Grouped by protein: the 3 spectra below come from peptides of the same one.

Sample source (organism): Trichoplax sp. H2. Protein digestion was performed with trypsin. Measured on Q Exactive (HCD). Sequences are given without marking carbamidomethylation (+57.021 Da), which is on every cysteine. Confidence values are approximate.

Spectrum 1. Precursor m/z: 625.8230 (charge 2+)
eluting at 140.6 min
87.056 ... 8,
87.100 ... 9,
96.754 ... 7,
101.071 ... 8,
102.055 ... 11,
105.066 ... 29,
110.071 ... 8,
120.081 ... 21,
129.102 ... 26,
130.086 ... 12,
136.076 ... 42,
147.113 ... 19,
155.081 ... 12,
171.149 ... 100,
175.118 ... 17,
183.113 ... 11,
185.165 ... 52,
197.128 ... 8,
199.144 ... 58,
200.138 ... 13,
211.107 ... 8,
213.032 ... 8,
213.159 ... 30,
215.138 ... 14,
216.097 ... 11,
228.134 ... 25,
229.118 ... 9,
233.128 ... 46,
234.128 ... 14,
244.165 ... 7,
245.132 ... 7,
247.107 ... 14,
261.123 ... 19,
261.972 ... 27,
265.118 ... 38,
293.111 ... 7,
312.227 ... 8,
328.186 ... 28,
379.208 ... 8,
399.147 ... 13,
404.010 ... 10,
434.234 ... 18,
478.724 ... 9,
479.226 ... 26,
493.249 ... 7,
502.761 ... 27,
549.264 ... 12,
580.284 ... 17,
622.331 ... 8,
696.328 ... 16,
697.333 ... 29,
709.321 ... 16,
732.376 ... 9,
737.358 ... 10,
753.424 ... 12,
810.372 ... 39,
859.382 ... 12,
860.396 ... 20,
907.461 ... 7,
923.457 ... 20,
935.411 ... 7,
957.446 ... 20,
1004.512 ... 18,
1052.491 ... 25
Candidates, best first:
- VVELTESNFGR 99%
Matched peaks: 175.118 y(1) +R | 379.208 y(3) +FG | 493.249 y(4) +N | 580.284 y(5) +S | 709.321 y(6) +E | 810.372 y(7) +T | 923.457 y(8) +L | 1052.491 y(9) +E | 199.144 b(2) +VV | 328.186 b(3) +E | 171.149 a(2) | 87.056 imm(N) | 102.055 imm(E) | 120.081 imm(F)

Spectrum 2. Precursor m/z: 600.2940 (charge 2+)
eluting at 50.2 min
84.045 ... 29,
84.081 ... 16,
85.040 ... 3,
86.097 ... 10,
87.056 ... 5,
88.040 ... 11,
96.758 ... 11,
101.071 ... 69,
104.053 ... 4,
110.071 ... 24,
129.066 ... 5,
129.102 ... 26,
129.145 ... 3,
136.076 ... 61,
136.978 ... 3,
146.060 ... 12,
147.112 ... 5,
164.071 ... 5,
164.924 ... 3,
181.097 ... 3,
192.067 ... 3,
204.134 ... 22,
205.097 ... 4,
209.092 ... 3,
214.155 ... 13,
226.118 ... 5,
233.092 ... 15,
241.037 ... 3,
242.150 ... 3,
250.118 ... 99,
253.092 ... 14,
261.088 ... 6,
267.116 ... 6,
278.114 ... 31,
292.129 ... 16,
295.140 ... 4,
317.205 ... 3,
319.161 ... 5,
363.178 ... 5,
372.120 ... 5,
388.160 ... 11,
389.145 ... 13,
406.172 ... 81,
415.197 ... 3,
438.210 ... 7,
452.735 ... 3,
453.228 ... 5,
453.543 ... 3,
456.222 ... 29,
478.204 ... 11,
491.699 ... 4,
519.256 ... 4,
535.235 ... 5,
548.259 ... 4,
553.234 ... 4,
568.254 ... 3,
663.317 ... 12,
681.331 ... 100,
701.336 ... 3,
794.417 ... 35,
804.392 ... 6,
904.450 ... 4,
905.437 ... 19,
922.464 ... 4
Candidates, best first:
- NYQLPQHDGK 99%
Matched peaks: 147.112 y(1) +K | 204.134 y(2) +G | 319.161 y(3) +D | 456.222 y(4) +H | 681.331 y(6) +PQ | 794.417 y(7) +L | 278.114 b(2) +NY | 406.172 b(3) +Q | 519.256 b(4) +L | 129.102 y(1)-H2O | 438.210 y(4)-H2O | 663.317 y(6)-H2O | 452.735 y(8)-H2O²⁺ | 453.228 y(8)-NH3²⁺ | 261.088 b(2)-NH3 | 388.160 b(3)-H2O | 389.145 b(3)-NH3 | 87.056 a(1) | 250.118 a(2) | 214.155 int QL-CO | 226.118 int PQ | 242.150 int QL | 253.092 int HD | 292.129 int YQ | 363.178 int PQH | 478.204 int PQHD | 84.045 imm(Q-NH3) | 84.081 imm(K-NH3) | 86.097 imm(L/I) | 88.040 imm(D) | 101.071 imm(Q) | 110.071 imm(H) | 136.076 imm(Y)

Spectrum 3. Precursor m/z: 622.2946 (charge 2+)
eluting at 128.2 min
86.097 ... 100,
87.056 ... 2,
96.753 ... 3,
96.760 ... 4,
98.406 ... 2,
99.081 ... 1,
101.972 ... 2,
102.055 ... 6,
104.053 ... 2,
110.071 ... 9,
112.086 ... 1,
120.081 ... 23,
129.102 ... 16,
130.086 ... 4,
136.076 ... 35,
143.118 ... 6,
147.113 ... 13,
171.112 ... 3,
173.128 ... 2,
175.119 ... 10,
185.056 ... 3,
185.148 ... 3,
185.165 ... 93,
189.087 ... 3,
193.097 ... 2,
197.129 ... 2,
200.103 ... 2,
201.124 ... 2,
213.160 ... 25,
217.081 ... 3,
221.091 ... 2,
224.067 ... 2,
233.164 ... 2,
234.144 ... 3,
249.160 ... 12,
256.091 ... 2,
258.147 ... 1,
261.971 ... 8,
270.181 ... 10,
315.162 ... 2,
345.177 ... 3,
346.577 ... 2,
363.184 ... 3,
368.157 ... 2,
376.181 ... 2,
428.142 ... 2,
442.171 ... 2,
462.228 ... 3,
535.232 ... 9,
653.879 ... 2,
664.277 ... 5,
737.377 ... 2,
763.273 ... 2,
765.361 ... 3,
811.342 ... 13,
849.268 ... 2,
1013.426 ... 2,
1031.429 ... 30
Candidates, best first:
- VIGYFEGDESK 99%
Matched peaks: 147.113 y(1) +K | 234.144 y(2) +S | 363.184 y(3) +E | 535.232 y(5) +GD | 664.277 y(6) +E | 811.342 y(7) +F | 1031.429 y(9) +GY | 213.160 b(2) +VI | 270.181 b(3) +G | 129.102 y(1)-H2O | 130.086 y(1)-NH3 | 345.177 y(3)-H2O | 1013.426 y(9)-H2O | 185.165 a(2) | 143.118 int IG-CO | 171.112 int IG | 189.087 int ES-CO | 193.097 int GY-CO | 217.081 int ES | 221.091 int GY | 368.157 int GYF | 86.097 imm(L/I) | 102.055 imm(E) | 120.081 imm(F) | 136.076 imm(Y)

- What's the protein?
  Calsequestrin (TRIADDRAFT_56011, B3RTQ7, Trichoplax adhaerens).

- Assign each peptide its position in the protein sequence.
  NYQLPQHDGK (37-46), VVELTESNFGR (49-59), VIGYFEGDESK (183-193).

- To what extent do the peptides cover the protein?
  Together they cover 32 out of 373 residues (9%).